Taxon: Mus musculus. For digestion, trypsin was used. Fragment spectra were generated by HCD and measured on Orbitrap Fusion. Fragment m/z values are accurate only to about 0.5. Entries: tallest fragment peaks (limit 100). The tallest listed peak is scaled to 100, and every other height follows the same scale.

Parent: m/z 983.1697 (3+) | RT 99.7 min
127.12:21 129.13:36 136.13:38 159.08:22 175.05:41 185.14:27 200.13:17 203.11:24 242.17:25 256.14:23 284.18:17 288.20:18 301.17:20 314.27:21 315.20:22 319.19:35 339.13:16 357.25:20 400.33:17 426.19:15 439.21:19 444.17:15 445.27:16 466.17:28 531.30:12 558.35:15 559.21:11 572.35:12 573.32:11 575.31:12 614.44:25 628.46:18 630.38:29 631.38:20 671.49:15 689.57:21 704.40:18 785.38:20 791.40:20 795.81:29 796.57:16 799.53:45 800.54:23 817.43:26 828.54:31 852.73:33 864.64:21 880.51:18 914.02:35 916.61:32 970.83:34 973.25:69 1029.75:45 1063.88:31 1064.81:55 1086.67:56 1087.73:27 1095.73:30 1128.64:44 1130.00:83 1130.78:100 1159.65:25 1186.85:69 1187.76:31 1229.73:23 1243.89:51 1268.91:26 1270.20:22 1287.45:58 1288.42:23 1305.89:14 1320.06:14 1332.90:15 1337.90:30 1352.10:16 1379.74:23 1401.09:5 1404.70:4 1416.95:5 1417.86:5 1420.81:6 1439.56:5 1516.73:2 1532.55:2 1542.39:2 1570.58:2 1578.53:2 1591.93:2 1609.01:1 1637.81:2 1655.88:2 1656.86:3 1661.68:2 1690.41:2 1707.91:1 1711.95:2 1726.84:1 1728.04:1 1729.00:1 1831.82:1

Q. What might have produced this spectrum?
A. ATTTSNLSNLLQLGLDENNRLNVFHY (near certain)

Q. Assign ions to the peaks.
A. y19++ at 1130.00; y16++ at 973.25; y20++ at 1186.85; y22++ at 1287.45; y18++ at 1086.67; y21++ at 1243.89; y17++ at 1029.75; imm. Y at 136.13; y2 at 319.19; y14++ at 852.73; y15++ at 916.61; y23++ at 1337.90; y13++ at 795.81; y3 at 466.17; y9-NH3 at 1159.65; b3-H2O at 256.14; b7 at 689.57; y2-H2O at 301.17; b4-H2O at 357.25; b6-H2O at 558.35; b5-H2O at 444.17; y13+++ at 531.30; y11 at 1420.81; y12-NH3 at 1516.73; y15 at 1831.82

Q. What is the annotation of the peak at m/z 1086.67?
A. The peak at m/z 1086.67 is y18++: the last 18 residues (NLLQLGLDENNRLNVFHY), charge 2+.